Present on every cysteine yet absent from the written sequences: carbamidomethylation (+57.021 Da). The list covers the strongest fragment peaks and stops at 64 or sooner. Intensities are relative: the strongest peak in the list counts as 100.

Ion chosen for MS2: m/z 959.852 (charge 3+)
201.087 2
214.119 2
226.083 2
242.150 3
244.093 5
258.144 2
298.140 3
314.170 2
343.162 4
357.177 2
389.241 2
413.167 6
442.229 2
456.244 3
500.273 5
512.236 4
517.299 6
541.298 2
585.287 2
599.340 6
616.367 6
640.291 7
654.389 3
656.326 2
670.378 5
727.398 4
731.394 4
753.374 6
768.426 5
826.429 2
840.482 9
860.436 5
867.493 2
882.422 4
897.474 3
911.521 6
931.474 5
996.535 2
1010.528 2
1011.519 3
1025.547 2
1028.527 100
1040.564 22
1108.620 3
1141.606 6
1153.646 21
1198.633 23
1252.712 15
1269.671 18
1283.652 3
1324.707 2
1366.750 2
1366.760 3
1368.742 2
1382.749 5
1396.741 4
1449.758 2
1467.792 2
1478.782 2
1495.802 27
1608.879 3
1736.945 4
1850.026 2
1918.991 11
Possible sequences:
* KEEIVAGLAEIVNEIAGIPAEDVQLEK: 99%
Modified residues: none; Formula: C127H213N31O44; Calculated mass: 2876.5383 Da; Intensity explained: 83%; Backbone bonds with an ion: 22 of 26; Protein match: Acyl carrier protein (acpP2, A0ABY3Z7A5); Position in protein: 5-31; Taxon: Streptomyces rimosus; Peptide ends: one end was not made by the enzyme; Residues the ladder does not order: K1-E2, E3-I4, L25-K27
Interpreted peaks: int(AE) = 201.087, int(VN) = 214.119, int(NE-H2O) = 226.083, int(QL) = 242.150, int(NE) = 244.093, b2+ = 258.144, int(PAE) = 298.140, int(LAE) = 314.170, int(VNE) = 343.162, int(NEI) = 357.177, y3+ = 389.241, int(PAED) = 413.167, int(EIVN) = 456.244, b4+ = 500.273, int(PAEDV) = 512.236, y4+ = 517.299, b5+ = 599.340, y5+ = 616.367, int(PAEDVQ) = 640.291, b6+ = 670.378, b7+ = 727.398, y6+ = 731.394, b8+ = 840.482, y7+ = 860.436, b9+ = 911.521, y8+ = 931.474, y9+ = 1028.527, b10+ = 1040.564, y10+ = 1141.606, b11+ = 1153.646, y11+ = 1198.633, b12+ = 1252.712, y12+ = 1269.671, b13+ = 1366.760, y13+ = 1382.749, b14-NH3+ = 1478.782, b14+ = 1495.802, b15+ = 1608.879, b17+ = 1736.945, b18+ = 1850.026

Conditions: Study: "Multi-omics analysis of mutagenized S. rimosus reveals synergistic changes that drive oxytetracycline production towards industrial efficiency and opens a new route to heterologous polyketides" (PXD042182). The sample is from Streptomyces rimosus subsp. rimosus. The sample: material: cells. The protease used was trypsin. Mass spectrometer: Q Exactive HF. Charge deconvolution was applied to those fragments whose charge was readable.